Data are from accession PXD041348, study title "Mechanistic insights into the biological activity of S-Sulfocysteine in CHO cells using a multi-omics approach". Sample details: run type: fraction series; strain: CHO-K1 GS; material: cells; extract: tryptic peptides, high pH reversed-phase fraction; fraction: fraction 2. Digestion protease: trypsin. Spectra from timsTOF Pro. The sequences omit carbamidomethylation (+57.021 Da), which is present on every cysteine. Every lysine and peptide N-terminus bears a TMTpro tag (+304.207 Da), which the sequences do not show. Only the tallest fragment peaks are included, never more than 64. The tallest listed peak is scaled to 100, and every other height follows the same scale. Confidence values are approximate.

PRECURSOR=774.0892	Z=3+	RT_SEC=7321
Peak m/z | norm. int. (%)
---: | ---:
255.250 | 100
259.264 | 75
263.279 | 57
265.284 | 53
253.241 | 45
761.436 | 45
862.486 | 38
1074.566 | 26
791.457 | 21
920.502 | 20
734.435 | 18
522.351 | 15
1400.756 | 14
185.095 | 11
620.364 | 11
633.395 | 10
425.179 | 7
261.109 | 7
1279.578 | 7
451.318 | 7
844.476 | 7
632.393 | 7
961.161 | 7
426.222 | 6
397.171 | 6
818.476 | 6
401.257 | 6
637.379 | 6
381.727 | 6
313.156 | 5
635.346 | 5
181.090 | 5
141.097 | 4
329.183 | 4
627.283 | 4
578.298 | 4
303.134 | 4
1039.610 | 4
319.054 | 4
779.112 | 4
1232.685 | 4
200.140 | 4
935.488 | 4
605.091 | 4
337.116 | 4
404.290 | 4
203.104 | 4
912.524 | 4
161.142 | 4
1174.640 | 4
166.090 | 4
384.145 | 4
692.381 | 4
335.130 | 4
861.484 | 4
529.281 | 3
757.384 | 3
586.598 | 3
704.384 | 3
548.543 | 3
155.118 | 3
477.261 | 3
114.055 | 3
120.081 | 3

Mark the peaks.
451.318 -> y1 +K, 522.351 -> y2 +A, 637.379 -> y3 +D, 734.435 -> y4 +P, 791.457 -> y5 +G, 920.502 -> y6 +E, 404.290 -> b1 +V, 632.393 -> b3 +DI, 761.436 -> b4 +E, 862.486 -> b5 +T, 1074.566 -> b7 +PD, 1400.756 -> b10 +VNI, 620.364 -> y3-NH3, 844.476 -> b5-H2O

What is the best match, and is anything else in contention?
1. VDIETPDVNIEGPDAK - very strong, 99%

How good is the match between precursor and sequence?
The calculated m/z comes out at 774.0891, for an error of +0.1 ppm.

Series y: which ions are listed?
y1, y2, y3, y4, y5 and y6.

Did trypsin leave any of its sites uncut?
No, none.

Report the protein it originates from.
Neuroblast differentiation-associated protein AHNAK isoform X20 (Ahnak, A0A9J7GVT0), residues 1872 to 1887.